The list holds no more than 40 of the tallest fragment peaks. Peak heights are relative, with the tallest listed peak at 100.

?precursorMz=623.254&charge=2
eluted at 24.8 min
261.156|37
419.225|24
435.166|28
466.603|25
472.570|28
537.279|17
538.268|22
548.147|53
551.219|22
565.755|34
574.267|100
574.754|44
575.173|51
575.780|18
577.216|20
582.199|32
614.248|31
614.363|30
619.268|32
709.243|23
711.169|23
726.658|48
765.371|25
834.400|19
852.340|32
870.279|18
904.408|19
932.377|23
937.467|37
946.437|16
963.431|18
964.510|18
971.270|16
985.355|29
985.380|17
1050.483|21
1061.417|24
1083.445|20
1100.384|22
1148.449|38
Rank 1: PSES[Phospho]IDEFNK - 99%
Calculated monoisotopic mass: 1244.4962 Da
Matched intensity: 30%
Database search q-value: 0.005
Organism: Homo sapiens
Observed mass: 1244.493 Da
Order taken from the database: I5-D6, E7-F8, N9-K10
Ion assignments: y2 = 261.156 | p-H3PO4++ = 574.267 | p-H2O++ = 614.248 | b6 = 709.243 | y6 = 765.371 | y7-H3PO4 = 834.400 | y7 = 932.377 | b8 = 985.355 | y8 = 1061.417 | y9 = 1148.449

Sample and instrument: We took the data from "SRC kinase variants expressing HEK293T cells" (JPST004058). The material is from Homo sapiens. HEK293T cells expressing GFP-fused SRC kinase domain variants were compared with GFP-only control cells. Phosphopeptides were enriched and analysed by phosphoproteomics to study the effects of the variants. Cleaved with trypsin.